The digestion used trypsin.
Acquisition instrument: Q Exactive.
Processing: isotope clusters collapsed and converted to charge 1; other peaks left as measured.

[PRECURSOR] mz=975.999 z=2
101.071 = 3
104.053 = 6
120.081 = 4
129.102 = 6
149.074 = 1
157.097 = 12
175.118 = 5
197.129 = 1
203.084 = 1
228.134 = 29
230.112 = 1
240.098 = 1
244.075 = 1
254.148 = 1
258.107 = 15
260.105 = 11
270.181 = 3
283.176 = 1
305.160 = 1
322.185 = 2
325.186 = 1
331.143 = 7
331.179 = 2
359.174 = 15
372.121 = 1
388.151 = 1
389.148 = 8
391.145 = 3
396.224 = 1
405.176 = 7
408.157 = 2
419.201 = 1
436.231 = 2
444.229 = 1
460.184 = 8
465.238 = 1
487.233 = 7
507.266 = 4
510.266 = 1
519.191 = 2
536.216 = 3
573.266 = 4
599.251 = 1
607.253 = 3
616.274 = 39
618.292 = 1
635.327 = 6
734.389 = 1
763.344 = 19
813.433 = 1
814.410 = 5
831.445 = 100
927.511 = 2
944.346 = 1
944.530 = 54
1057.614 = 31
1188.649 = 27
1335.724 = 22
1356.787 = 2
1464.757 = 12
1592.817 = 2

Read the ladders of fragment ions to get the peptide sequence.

Precursor record: m/z 975.999 | charge 2+ | neutral mass 1949.983 Da.

y ions, from the C-terminus, starting at water plus a proton (19.018):
y1 175.118: +156.100 = R
y2 322.185: +147.067 = F
y3 436.231: +114.046 = N
y4 507.266: +71.035 = A
y(n) 635.327: +128.061 = a gap that may be Q, or A + G (this step gives no order)
y(n) 734.389: +99.062 = V
y(n) 831.445: +97.056 = P
y(n) 944.530: +113.085 = L/I
y(n) 1057.614: +113.084 = L/I
y(n) 1188.649: +131.035 = M
y(n) 1335.724: +147.075 = F
y(n) 1464.757: +129.033 = E
y(n) 1592.817: +128.060 = Q
From the end of the y ladder to the whole peptide (MH+): 358.17 = an unread stretch

From the N-terminus, the b series, with one proton (1.007) as its origin:
b(n) 157.097: +156.090 = a gap that may be R, or G + V (this step gives no order)
b(n) 228.134: +71.037 = A
b(n) 359.174: +131.040 = M
b(n) 487.233: +128.059 = Q
b(n) 616.274: +129.041 = E
b(n) 763.344: +147.070 = F

From these steps alone: <156.090>AMQEFMLLPV<128.061>ANFR. Each L may be isoleucine.

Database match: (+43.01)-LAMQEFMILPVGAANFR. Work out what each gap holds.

156.090 = (+43.01)-L (calculated 156.090)
128.061 = GA (calculated 128.059)
Calculated mass 1949.986 Da; observed 1949.983 Da.

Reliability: highly likely
Assigned peaks:
* 101.071 = imm(Q)
* 104.053 = imm(M)
* 120.081 = imm(F)
* 129.102 = a1
* 157.097 = b1
* 175.118 = y1
* 197.129 = PV internal
* 203.084 = AM internal
* 228.134 = b2
* 230.112 = QE-CO internal
* 240.098 = QE-H2O internal
* 254.148 = PVG internal
* 258.107 = QE internal
* 260.105 = MQ internal
* 305.160 = y2-NH3
* 322.185 = y2
* 325.186 = PVGA internal
* 331.143 = AMQ internal
* 331.179 = a3
* 359.174 = b3
* 389.148 = MQE internal
* 396.224 = PVGAA internal
* 405.176 = QEF internal
* 408.157 = EFM internal
* 419.201 = y3-NH3
* 436.231 = y3
* 460.184 = AMQE internal
* 487.233 = b4
* 507.266 = y4
* 510.266 = PVGAAN internal
* 536.216 = MQEF internal
* 599.251 = b5-NH3
* 616.274 = b5
* 618.292 = y6-NH3
* 635.327 = y6
* 734.389 = y7
* 763.344 = b6
* 814.410 = y8-NH3
* 831.445 = y8
* 927.511 = y9-NH3
* 944.530 = y9
* 1057.614 = y10
* 1188.649 = y11
* 1335.724 = y12
* 1464.757 = y13
* 1592.817 = y14